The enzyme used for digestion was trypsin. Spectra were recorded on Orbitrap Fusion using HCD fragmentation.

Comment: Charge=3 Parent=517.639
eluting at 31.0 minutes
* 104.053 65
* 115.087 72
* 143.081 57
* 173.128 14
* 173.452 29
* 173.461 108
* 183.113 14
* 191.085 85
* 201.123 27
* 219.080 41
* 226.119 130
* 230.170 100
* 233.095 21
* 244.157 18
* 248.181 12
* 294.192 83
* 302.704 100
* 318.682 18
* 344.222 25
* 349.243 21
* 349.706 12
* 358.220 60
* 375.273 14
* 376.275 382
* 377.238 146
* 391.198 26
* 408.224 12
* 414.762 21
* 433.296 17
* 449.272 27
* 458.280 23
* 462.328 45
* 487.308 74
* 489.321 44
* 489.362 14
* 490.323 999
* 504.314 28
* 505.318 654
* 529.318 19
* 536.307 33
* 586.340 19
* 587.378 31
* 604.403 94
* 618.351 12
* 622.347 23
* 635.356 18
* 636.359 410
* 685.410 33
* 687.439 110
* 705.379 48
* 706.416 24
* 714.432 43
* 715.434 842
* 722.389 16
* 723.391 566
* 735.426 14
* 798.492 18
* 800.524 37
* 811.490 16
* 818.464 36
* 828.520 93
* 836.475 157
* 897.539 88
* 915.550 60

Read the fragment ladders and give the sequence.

With m/z 517.639 and charge 3+, the precursor has a neutral mass of 1549.895 Da.

Beginning at water plus a proton (19.018), read the y ions from the C-terminus:
y1 376.275: +357.257 = K(+229.16)
y2 505.318: +129.043 = E
y3 636.359: +131.041 = M
y4 723.391: +87.032 = S
y5 836.475: +113.084 = L/I
MH+ - last y ion: 714.43 = a gap (residues unknown)

b ions in order from the N-terminus, measured from a proton (1.007):
b1 377.238: +376.231 = F with the terminal +229.16
b2 490.323: +113.085 = L/I
b3 587.378: +97.055 = P
b4 715.434: +128.056 = Q
b5 828.520: +113.086 = L/I
b6 915.550: +87.030 = S
Delta mass, final b ion to full peptide (MH+ minus water): 617.34 = a gap (residues unknown)

(tmt)-FLPQLSMEK(tmt), calculated mass 1549.894 Da, is the peptide that was matched. The masses do not tell L from I, so that choice is not read from the ladders.

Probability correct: 0.99
Identified fragments: {"104.05": "M immonium", "173.13": "internal LS-CO", "183.11": "internal LS-H2O", "191.09": "internal SM-CO", "201.12": "internal LS", "219.08": "internal SM", "226.12": "internal PQ", "230.17": "whole tag", "244.16": "y2-H2O++", "318.68": "y3++", "349.24": "a1+", "376.28": "y1+", "377.24": "b1+", "462.33": "a2+", "487.31": "y2-H2O+", "490.32": "b2+", "505.32": "y2+", "587.38": "b3+", "618.35": "y3-H2O+", "636.36": "y3+", "687.44": "a4+", "705.38": "y4-H2O+", "715.43": "b4+", "723.39": "y4+", "800.52": "a5+", "811.49": "b5-NH3+", "818.46": "y5-H2O+", "828.52": "b5+", "836.48": "y5+", "897.54": "b6-H2O+", "915.55": "b6+"}